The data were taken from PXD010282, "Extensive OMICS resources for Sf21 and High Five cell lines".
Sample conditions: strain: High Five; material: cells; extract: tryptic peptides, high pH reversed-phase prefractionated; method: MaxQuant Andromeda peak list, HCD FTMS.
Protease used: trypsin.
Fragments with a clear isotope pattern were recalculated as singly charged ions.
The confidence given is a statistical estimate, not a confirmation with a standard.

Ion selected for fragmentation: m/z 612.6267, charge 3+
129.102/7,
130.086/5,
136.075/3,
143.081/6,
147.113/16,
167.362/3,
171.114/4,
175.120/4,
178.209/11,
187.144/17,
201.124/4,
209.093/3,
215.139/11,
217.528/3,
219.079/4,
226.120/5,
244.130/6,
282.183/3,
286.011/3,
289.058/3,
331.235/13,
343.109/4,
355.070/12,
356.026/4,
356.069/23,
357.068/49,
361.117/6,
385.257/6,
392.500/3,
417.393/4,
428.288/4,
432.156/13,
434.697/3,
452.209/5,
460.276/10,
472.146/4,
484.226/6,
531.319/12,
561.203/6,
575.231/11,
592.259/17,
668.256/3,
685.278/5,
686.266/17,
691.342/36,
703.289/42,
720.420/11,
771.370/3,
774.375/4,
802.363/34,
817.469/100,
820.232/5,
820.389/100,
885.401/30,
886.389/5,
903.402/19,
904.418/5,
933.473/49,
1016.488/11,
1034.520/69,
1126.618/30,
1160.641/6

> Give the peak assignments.
- 147.11: y1 +K
- 331.24: y3 +AI
- 460.28: y4 +E
- 531.32: y5 +A
- 691.34: y6 +C[+57.0215]
- 820.39: y7 +E
- 933.47: y8 +I
- 1034.52: y9 +T
- 244.13: b2 +DK
- 575.23: b5 +TDD
- 703.29: b6 +Q
- 802.36: b7 +V
- 903.40: b8 +T
- 452.21: b8 2+
- 1016.49: b9 +I
- 129.10: y1-H2O
- 130.09: y1-NH3
- 226.12: b2-H2O
- 685.28: b6-H2O
- 686.27: b6-NH3
- 885.40: b8-H2O
- 886.39: b8-NH3
- 187.14: int TI-CO
- 201.12: int VT
- 215.14: int TI
- 343.11: int EC[+57.0215]A-H2O
- 361.12: int EC[+57.0215]A
- 432.16: int C[+57.0215]AEA

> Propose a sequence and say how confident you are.
DKTDDQVTIEC[+57.0215]AEAIK - 99%

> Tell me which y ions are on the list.
y1, y3, y4, y5, y6, y7, y8 and y9.

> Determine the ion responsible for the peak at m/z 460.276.
The annotation at m/z 460.276 is y4, which stands for the last 4 residues (EAIK), charge 1+.

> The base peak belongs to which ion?
m/z: 820.389 | Ion: y7 | Description: the last 7 residues (ECAEAIK), charge 1+